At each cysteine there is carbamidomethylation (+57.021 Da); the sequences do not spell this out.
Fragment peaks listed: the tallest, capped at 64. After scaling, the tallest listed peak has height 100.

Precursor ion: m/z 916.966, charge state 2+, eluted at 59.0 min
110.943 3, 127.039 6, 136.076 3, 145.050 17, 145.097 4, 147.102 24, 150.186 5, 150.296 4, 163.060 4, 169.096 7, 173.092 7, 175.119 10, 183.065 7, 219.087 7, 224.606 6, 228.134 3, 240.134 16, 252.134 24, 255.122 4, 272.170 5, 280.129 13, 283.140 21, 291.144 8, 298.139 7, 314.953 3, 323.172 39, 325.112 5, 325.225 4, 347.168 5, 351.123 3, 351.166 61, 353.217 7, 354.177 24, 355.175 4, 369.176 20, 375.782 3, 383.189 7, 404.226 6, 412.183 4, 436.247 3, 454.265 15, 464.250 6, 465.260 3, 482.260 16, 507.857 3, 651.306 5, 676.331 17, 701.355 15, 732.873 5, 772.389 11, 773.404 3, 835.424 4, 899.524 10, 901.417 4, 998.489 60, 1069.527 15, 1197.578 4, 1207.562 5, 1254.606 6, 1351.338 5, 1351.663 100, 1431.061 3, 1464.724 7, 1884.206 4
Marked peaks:
175.119	y1 +R
404.226	y3 +TQ
701.355	y6 +PAE
772.389	y7 +A
998.489	y9 +PE
1069.527	y10 +A
1197.578	y11 +Q
1254.606	y12 +G
1351.663	y13 +P
676.331	y13²⁺
1464.724	y14 +L
732.873	y14²⁺
298.139	b3 +EPA
369.176	b4 +A
482.260	b5 +L
835.424	b9
280.129	b3-H2O
351.166	b4-H2O
464.250	b5-H2O
454.265	a5
169.096	internal-PA
240.134	internal-PAA
283.140	internal-PGQ
353.217	internal-PAAL
354.177	internal-PGQA
Top candidate: EPAALPGQAPEAPAETQR
Estimated confidence: 99%
Modifications: none | Formula: C78H125N23O28 | Share of listed intensity explained: 64% | Bond coverage: 11 of 17 | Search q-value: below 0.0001 | Taxon: Chlamydomonas reinhardtii | Observed mass: 1831.917 Da | Residues the ladder does not order: E1-A3, P10-E11, P13-E15, T16-Q17

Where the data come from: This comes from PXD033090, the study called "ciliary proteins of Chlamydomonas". Origin (species): Chlamydomonas reinhardtii. Recorded for this sample: strain: 21gr (CC-1690, mt+); genotype: wild type; material: cilia. The protein sample was treated with trypsin for digestion. Note that the data were acquired on Q Exactive HF with HCD fragmentation.